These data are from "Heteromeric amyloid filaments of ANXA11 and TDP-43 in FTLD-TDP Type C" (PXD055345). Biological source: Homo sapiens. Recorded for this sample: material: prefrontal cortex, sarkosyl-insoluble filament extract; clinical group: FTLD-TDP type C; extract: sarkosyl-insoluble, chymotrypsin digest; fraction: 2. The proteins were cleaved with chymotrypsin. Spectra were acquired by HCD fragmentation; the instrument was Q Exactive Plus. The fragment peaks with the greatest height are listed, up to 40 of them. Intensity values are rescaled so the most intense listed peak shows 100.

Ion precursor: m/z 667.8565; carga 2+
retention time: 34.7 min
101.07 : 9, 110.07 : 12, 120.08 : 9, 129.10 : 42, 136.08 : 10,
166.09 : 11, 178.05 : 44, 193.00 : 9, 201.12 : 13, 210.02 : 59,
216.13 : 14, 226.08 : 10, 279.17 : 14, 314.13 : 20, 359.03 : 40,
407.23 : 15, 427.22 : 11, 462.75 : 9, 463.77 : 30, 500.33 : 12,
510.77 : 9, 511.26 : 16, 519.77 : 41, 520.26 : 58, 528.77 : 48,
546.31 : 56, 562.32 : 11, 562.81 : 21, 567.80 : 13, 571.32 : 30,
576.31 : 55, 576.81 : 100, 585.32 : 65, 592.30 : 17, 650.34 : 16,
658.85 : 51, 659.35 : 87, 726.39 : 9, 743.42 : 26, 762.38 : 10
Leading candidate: QDKRSKPTDIF (90%)
Mods: none
Formula: C58H95N17O19
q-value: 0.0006
Protein: Synaptojanin-1 (SYNJ1, O43426)
Position in protein: 575-585
Observed mass: 1333.698 Da
Order not shown by the fragments: Q1-D2, K3-K6, P7-D9
Assignments:
- y1, 166.09
- y2, 279.17
- y5, 592.30
- y9++, 546.31
- b6, 743.42
- b9++, 528.77
- b10++, 585.32
- b2-H2O, 226.08
- b4-NH3, 511.26
- b6-NH3, 726.39
- b9-H2O++, 519.77
- b9-NH3++, 520.26
- b10-H2O++, 576.31
- b10-NH3++, 576.81
- a1, 101.07
- parent-H2O++, 658.85
- parent-NH3++, 659.35
- int(SK), 216.13
- int(PTD), 314.13
- int(PTDI), 427.22
- int(KRSK), 500.33
- F immonium, 120.08